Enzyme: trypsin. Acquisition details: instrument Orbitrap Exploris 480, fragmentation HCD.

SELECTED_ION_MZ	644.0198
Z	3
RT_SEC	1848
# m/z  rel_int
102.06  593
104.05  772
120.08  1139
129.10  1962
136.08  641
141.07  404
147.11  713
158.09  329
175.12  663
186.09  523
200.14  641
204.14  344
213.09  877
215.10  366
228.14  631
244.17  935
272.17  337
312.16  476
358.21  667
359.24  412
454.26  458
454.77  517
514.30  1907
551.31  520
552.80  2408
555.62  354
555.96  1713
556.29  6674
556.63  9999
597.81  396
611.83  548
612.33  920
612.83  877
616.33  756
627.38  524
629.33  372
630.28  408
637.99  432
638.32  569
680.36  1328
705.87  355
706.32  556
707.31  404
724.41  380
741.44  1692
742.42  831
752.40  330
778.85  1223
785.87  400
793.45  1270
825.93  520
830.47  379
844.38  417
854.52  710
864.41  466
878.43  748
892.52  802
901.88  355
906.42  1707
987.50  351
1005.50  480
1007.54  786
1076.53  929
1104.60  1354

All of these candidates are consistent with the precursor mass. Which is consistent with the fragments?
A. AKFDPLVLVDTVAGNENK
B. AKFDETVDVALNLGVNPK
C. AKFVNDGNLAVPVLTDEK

Option B, AKFDETVDVALNLGVNPK.

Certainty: 99%
Peak identities:
102.06 imm(E)
120.08 imm(F)
129.10 y1-18
147.11 y1
200.14 b2
244.17 y2
358.21 y3
454.77 y9-17^2
514.30 y5
627.38 y6
724.41 y7-17
741.44 y7
854.52 y8
878.43 a8
906.42 b8
987.50 b9-18
1005.50 b9
1076.53 b10